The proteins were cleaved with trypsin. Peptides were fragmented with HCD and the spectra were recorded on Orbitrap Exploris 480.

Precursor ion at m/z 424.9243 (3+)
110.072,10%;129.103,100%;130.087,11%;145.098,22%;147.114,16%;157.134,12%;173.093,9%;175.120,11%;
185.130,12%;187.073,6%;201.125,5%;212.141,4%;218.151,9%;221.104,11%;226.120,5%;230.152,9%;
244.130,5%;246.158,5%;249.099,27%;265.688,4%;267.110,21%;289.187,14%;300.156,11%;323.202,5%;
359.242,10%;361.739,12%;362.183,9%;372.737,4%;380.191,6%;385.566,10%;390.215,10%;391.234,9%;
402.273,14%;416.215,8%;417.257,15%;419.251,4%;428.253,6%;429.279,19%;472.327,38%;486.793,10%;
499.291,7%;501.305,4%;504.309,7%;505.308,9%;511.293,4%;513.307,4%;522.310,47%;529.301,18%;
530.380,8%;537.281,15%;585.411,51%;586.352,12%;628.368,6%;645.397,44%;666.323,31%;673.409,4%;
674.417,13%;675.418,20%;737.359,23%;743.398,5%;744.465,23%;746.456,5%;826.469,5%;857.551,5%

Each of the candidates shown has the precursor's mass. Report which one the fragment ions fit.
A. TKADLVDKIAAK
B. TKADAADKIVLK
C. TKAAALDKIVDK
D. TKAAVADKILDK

A - TKADLVDKIAAK.

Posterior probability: 99%
Ions assigned: 129.10 (y1-H2O+), 522.31 (y10++), 645.40 (y6+), 744.47 (y7+), 145.10 (y3++), 429.28 (y8++), 529.30 (b5+), 147.11 (y1+), 289.19 (y3+), 402.27 (y4+), 586.35 (y11++), 130.09 (y1-NH3+), 300.16 (int ADL), 486.79 (y9++), 230.15 (b2+), 218.15 (y2+), 416.22 (b4+), 428.25 (int KADL), 628.37 (b6+), 857.55 (y8+), 743.40 (b7+), 201.13 (y2-NH3+), 323.20 (y6++), 372.74 (y7++), 419.25 (p-NH3+++), 265.69 (y5++), 501.31 (a5+), 513.31 (y10-H2O++), 212.14 (b2-H2O+), 511.29 (b5-H2O+)